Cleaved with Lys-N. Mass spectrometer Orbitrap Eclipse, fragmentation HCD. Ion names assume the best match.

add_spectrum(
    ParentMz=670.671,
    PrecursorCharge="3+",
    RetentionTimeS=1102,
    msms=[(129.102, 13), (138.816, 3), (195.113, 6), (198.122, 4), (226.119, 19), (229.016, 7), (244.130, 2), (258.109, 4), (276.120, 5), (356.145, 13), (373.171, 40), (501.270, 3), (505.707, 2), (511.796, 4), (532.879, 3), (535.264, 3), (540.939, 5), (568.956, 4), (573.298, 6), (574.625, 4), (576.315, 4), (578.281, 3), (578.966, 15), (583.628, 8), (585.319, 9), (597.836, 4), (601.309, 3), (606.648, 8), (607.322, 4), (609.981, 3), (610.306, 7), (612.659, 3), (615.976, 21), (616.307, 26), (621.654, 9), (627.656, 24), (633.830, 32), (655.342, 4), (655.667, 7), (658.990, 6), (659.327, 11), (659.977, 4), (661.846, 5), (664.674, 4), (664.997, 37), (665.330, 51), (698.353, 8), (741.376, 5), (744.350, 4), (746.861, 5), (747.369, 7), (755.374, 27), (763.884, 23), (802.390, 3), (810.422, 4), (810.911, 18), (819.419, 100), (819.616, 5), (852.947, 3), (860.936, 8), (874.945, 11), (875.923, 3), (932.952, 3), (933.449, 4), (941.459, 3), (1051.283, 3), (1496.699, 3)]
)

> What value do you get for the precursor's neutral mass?
Using (m/z − 1.00728) × 3, the mass is 2008.991 Da.

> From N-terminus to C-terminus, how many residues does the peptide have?
17 residues.

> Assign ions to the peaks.
y2 +QE: 276.120
y3 +P: 373.171
y4 +K: 501.270
y6 +EN: 744.350
y16²⁺: 941.459
b9²⁺: 511.796
b10²⁺ +E: 576.315
b11²⁺ +D: 633.830
b12²⁺ +E: 698.353
b13²⁺ +N: 755.374
b14²⁺ +K: 819.419
y2-H2O: 258.109
y3-NH3: 356.145
y16-NH3²⁺: 932.952
b13-NH3²⁺: 746.861
b14-H2O²⁺: 810.422
b14-NH3²⁺: 810.911
p-H2O³⁺: 664.674
p-NH3³⁺: 664.997
PQ-CO internal: 198.122
PQ internal: 226.119
p-NH3³⁺+i: 665.330
b13-NH3²⁺+i: 747.369
y16-NH3²⁺+i: 933.449

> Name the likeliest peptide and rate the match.
KGPLARRNEEDENKPQE, near certain